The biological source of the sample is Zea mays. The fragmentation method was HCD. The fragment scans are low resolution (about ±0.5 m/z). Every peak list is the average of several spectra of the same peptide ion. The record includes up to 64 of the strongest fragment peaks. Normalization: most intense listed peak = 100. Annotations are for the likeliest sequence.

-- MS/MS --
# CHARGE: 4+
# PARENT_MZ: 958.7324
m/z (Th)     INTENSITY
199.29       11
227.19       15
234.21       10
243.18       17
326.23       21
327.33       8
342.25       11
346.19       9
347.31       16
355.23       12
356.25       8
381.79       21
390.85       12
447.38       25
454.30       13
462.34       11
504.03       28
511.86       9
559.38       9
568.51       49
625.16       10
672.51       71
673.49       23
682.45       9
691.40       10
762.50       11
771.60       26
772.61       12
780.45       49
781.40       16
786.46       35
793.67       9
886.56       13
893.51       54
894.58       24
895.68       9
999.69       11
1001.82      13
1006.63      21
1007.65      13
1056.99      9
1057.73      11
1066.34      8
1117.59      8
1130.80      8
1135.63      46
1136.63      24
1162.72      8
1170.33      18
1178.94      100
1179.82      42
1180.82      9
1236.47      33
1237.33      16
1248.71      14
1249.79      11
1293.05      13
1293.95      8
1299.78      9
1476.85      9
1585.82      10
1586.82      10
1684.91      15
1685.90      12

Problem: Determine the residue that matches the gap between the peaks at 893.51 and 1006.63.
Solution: The observed gap, 113.12, agrees with the residue mass of leucine or isoleucine (L/I), 113.08.

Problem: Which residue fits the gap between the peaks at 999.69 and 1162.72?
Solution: The gap is 163.03, which matches tyrosine (Y), residue mass 163.06.

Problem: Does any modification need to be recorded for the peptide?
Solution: None.

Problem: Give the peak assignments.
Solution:
- 234.21: y2+ +SK
- 347.31: y3+ +L
- 462.34: y4+ +D
- 672.51: y6+ +PI
- 771.60: y7+ +V
- 886.56: y8+ +D
- 999.69: y9+ +L
- 1162.72: y10+ +Y
- 1299.78: y11+ +H
- 1001.82: y17++
- 1178.94: y20++ +PEQ
- 786.46: y20+++
- 1236.47: y21++ +D
- 1293.05: y22++ +L
- 454.30: b5+
- 355.23: b8++ +PAS
- 780.45: b9+ +A
- 390.85: b9++
- 893.51: b10+ +L
- 447.38: b10++
- 1006.63: b11+ +L
- 504.03: b11++
- 1135.63: b12+ +E
- 568.51: b12++
- 1248.71: b13+ +L
- 625.16: b13++
- 1476.85: b15+ +LD
- 691.40: b8-H2O+
- 762.50: b9-H2O+
- 1117.59: b12-H2O+
- 1684.91: b17-H2O+
- 673.49: y6+ iso1
- 772.61: y7+ iso1
- 781.40: b9+ iso1
- 894.58: b10+ iso1
- 1007.65: b11+ iso1
- 1136.63: b12+ iso1
- 1249.79: b13+ iso1

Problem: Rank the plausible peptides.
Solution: GHSGDPASALLELLDPEQNVNFLDHYLDVPIDLSK
How sure: secure
Other possibilities: -

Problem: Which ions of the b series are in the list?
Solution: b5, b8, b9, b10, b11, b12, b13 and b15.